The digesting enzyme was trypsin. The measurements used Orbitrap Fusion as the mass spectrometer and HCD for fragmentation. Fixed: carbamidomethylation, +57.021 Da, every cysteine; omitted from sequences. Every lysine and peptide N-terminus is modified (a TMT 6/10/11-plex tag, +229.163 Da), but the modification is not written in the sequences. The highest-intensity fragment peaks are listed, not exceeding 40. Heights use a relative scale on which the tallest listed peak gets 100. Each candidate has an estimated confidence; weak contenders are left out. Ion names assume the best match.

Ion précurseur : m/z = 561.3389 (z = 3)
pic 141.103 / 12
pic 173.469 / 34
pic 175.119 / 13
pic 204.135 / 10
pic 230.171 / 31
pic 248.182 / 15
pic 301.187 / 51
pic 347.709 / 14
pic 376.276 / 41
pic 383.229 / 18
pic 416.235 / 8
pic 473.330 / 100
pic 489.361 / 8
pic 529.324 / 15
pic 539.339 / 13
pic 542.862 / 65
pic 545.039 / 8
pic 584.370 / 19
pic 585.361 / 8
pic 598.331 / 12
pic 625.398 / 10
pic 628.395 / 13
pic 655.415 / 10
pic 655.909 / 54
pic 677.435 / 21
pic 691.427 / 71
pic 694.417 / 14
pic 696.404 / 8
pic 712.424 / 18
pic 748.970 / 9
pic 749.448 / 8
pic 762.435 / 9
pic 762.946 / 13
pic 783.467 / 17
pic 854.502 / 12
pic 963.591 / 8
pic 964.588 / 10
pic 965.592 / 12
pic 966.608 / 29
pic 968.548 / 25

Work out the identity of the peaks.
376.276 -> y(1) +K | 473.330 -> y(2) +P | 529.324 -> y(8)++ | 625.398 -> b(5) | 712.424 -> b(6) +S | 783.467 -> b(7) +A | 854.502 -> b(8) +A | 968.548 -> b(9) +N | 584.370 -> y(3)-NH3 | 694.417 -> b(6)-H2O | 230.171 -> cleaved tag

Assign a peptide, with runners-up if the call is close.
VPAAGSAANIQPK
Match probability: 0.99
Next best: nothing close

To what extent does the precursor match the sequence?
Calc. m/z 561.3382, error +1.2 ppm.

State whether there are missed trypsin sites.
Zero.